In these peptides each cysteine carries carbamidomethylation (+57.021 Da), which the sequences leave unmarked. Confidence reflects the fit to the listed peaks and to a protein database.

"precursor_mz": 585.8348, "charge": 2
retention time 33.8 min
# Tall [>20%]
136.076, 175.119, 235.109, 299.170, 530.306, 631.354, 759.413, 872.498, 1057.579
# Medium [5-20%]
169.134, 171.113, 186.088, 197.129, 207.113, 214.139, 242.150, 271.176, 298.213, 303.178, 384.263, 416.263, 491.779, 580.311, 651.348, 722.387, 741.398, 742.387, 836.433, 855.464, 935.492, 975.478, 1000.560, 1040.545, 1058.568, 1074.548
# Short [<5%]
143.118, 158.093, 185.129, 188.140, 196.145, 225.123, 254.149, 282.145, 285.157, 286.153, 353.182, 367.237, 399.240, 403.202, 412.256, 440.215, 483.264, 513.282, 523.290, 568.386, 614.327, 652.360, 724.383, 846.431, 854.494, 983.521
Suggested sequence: LGQLQTNLQR
Confidence: 99%
Next best: none
Calculated monoisotopic mass: 1169.6517 Da
Precursor mass error: +2.9 ppm
From protein: Peptidoglycan-binding protein, hypothetical (BruAb1_0779, Q57DY7)
Organism: Brucella abortus
Observed mass: 1169.655 Da
Peak assignments: 143.118 -> a2, 158.093 -> y1-NH3, 171.113 -> b2, 175.119 -> y1, 186.088 -> internal GQ, 242.150 -> internal QL, 271.176 -> a3, 282.145 -> b3-NH3, 286.153 -> y2-NH3, 299.170 -> b3, 303.178 -> y2, 384.263 -> a4, 399.240 -> y3-NH3, 412.256 -> b4, 416.263 -> y3, 491.779 -> y8-H2O++, 513.282 -> y4-NH3, 523.290 -> b5-NH3, 530.306 -> y4, 614.327 -> y5-NH3, 631.354 -> y5, 741.398 -> y6-H2O, 742.387 -> y6-NH3, 759.413 -> y6, 854.494 -> y7-H2O, 855.464 -> y7-NH3, 872.498 -> y7, 983.521 -> y8-NH3, 1000.560 -> y8, 1040.545 -> y9-NH3, 1057.579 -> y9

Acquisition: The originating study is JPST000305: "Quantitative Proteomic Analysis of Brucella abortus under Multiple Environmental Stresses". Sample: Brucella abortus. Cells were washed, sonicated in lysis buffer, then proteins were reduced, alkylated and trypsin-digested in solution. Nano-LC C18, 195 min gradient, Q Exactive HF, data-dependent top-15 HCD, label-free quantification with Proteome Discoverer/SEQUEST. Sample details: strain: 104-M; material: cells. enzyme=trypsin.